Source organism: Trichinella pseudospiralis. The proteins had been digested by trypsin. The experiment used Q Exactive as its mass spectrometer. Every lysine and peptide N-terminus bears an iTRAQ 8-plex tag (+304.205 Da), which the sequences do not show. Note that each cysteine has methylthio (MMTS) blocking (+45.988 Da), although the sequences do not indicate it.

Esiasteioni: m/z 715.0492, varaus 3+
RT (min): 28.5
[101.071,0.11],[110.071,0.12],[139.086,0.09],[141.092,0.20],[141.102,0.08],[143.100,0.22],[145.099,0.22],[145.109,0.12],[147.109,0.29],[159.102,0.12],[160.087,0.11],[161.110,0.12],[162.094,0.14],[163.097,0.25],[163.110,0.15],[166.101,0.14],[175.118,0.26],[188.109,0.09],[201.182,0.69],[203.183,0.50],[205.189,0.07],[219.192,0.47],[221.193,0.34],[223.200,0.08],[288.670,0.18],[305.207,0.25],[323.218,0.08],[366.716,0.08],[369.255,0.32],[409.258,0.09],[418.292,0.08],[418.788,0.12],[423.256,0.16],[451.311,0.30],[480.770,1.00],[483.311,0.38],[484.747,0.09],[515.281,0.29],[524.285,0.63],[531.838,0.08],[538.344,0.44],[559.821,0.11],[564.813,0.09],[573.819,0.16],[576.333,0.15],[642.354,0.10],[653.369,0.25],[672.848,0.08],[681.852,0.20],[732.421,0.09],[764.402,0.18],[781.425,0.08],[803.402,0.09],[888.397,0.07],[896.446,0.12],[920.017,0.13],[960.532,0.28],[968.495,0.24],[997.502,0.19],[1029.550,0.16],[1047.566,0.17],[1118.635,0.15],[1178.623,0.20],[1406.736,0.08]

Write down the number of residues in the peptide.
The peptide is 14 residues long.

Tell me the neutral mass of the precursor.
The calculation (m/z − 1.00728) × 3 returns 2142.126 Da.

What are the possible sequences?
RDGVLDSVTDQDSK (0.99)

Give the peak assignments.
* 451.311 = y1
* 538.344 = y2
* 653.369 = y3
* 781.425 = y4
* 896.446 = y5
* 997.502 = y6
* 576.333 = b2
* 288.670 = b2²⁺
* 732.421 = b4
* 366.716 = b4²⁺
* 423.256 = b5²⁺
* 960.532 = b6
* 480.770 = b6²⁺
* 1047.566 = b7
* 524.285 = b7²⁺
* 573.819 = b8²⁺
* 681.852 = b10²⁺
* 803.402 = b12²⁺
* 764.402 = y4-NH3
* 1029.550 = b7-H2O
* 515.281 = b7-H2O²⁺
* 564.813 = b8-H2O²⁺
* 672.848 = b10-H2O²⁺
* 101.071 = imm(Q)
* 305.207 = intact tag

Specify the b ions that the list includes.
b2, b4, b5, b6, b7, b8, b10 and b12.

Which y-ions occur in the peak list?
y1, y2, y3, y4, y5 and y6.